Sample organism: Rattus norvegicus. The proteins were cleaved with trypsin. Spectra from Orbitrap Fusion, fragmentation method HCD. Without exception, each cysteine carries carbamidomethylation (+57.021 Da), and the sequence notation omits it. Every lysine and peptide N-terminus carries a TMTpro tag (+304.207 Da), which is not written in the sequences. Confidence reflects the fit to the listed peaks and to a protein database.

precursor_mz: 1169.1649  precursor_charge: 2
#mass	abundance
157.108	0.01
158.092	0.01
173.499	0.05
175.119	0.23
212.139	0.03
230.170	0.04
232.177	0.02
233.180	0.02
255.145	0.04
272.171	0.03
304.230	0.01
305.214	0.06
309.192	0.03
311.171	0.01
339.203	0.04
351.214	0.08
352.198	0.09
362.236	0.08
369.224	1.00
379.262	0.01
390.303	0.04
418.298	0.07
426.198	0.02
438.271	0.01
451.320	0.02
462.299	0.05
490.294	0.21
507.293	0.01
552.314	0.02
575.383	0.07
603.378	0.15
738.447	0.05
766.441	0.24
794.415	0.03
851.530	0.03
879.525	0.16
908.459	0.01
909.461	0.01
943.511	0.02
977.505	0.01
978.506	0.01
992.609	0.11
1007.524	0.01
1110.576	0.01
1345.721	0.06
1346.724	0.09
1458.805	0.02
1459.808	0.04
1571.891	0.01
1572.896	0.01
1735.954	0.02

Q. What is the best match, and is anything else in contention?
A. GQIYILPIQVNPVNDPPR
How sure: 0.99
Competing matches: none in contention

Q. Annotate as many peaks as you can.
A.
* 175.12 = y1
* 272.17 = y2
* 369.22 = y3
* 794.42 = y7
* 908.46 = y8
* 1007.52 = y9
* 1345.72 = y12
* 1458.81 = y13
* 1571.89 = y14
* 362.24 = b1
* 490.29 = b2
* 603.38 = b3
* 766.44 = b4
* 879.53 = b5
* 992.61 = b6
* 157.11 = y1-H2O
* 158.09 = y1-NH3
* 255.15 = y2-NH3
* 351.21 = y3-H2O
* 352.20 = y3-NH3
* 462.30 = a2
* 575.38 = a3
* 738.45 = a4
* 851.53 = a5
* 311.17 = internal-VNP
* 339.20 = internal-PIQ
* 426.20 = internal-PVND
* 438.27 = internal-PIQV
* 552.31 = internal-PIQVN
* 305.21 = tag ion
* 909.46 = y8 M+1
* 1346.72 = y12 M+1
* 1459.81 = y13 M+1
* 1572.90 = y14 M+1

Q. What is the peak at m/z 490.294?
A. The ion b2 gives the peak at m/z 490.294; it corresponds to the first 2 residues (GQ), charge 1+.

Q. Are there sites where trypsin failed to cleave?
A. Missed sites: 0.

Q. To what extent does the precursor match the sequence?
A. Calculated m/z 1169.1661 implies an error of -1.1 ppm.